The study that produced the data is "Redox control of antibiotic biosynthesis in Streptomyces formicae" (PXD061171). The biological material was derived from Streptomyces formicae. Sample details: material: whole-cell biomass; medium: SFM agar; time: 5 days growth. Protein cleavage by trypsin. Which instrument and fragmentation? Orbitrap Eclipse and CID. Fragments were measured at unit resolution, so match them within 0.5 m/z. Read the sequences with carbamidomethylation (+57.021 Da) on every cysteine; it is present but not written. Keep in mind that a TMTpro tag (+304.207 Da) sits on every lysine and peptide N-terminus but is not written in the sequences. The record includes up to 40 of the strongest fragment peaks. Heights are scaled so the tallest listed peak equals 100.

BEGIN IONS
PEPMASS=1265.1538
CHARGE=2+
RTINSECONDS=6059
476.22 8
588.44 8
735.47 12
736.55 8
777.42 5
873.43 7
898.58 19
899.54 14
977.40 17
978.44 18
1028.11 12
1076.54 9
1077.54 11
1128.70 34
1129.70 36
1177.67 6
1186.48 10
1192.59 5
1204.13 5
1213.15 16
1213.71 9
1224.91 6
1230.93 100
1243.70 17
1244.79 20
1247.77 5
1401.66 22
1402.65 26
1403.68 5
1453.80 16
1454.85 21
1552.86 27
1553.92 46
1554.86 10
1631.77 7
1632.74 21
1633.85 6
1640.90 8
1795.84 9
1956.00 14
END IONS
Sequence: GILFYTEDPIVSSDIVSDPAS
Est. probability: 90%
Elemental formula: C108[13C]7H178N22[15N]2O39
Monoisotopic mass: 2528.2859 Da
From protein: NAD-dependent glyceraldehyde-3-phosphate dehydrogenase (KY5_1871c, A0A291Q5A1)
Position in protein: 273-293
Protein's organism: Streptomyces formicae
Neutral mass: 2528.293 Da
Peptide ends: one end was not made by the enzyme
Fragment matches:
476.22,y5
977.40,y10
1076.54,y11
1401.66,y14
1631.77,y16
588.44,b3
735.47,b4
898.58,b5
1128.70,b7
1243.70,b8
1453.80,b10
1552.86,b11
873.43,y9-NH3
899.54,b5 M+1